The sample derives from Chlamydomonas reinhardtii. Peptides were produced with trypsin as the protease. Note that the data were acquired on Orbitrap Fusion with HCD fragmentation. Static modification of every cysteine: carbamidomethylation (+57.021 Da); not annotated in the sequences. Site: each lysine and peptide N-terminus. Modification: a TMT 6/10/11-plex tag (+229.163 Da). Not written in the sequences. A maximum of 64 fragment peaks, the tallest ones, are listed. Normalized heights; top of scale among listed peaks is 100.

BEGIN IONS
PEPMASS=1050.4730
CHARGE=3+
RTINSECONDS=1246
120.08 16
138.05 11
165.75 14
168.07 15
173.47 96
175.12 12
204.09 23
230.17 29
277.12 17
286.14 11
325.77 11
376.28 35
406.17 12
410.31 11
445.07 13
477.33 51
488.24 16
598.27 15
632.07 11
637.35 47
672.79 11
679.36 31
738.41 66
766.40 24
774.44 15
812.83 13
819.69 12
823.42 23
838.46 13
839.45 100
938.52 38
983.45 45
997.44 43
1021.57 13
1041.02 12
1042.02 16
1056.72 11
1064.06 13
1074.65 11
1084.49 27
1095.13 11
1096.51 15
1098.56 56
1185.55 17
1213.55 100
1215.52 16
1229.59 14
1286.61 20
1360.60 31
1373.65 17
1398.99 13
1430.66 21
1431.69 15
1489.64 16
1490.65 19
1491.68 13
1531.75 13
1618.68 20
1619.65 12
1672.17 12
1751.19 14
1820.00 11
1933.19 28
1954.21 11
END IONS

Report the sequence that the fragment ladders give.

Precursor m/z 1050.4730 at 3+ works out to 3148.397 Da neutral mass.

y series (read from the C-terminus; start 19.018, water plus a proton):
y1 376.28: +357.26 = K(+229.16)
y2 477.33: +101.05 = T
y3 637.35: +160.02 = C(+57.02)
y4 738.41: +101.06 = T
y5 839.45: +101.04 = T
y6 938.52: +99.07 = V
y7 1098.56: +160.04 = C(+57.02)
y8 1229.59: +131.03 = M
y9 1286.61: +57.02 = G
y10 1373.65: +87.04 = S
y11 1430.66: +57.01 = G
Remaining mass between the last y ion and MH+: 1718.74 = a stretch of undetermined residues

With a proton (1.007) as the starting point, the b ladder from the N-terminus reads:
b? 679.36: +678.35 = a stretch of undetermined residues
b? 766.40: +87.04 = S
b? 823.42: +57.02 = G
b? 983.45: +160.03 = C(+57.02)
b? 1084.49: +101.04 = T
b? 1213.55: +129.06 = E

Given the precursor mass, the b ion at 1213.55 and the y ion at 1430.66 break bonds that are 506.20 apart: a stretch of undetermined residues

Reading, N- to C-terminus: [678.35 Da]SGCTE[506.20 Da]GSGMCVTTCTK (unresolved stretches are given as masses).

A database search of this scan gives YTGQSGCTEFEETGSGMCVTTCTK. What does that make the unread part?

678.35 = [TMT6plex]-YTGQ (calculated 678.354)
506.20 = FEET (calculated 506.201)
Whole peptide: calculated 3148.386 Da, measured 3148.397.

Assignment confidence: confident
Peaks accounted for: 120.08 [imm(F)] | 230.17 [cleaved tag] | 277.12 [int EF] | 376.28 [y1] | 477.33 [y2] | 637.35 [y3] | 679.36 [b4] | 738.41 [y4] | 766.40 [b5] | 823.42 [b6] | 839.45 [y5] | 938.52 [y6] | 983.45 [b7] | 1084.49 [b8] | 1098.56 [y7] | 1185.55 [a9] | 1213.55 [b9] | 1229.59 [y8] | 1286.61 [y9] | 1360.60 [b10] | 1373.65 [y10] | 1430.66 [y11] | 1489.64 [b11] | 1490.65 [b11 M+1] | 1618.68 [b12]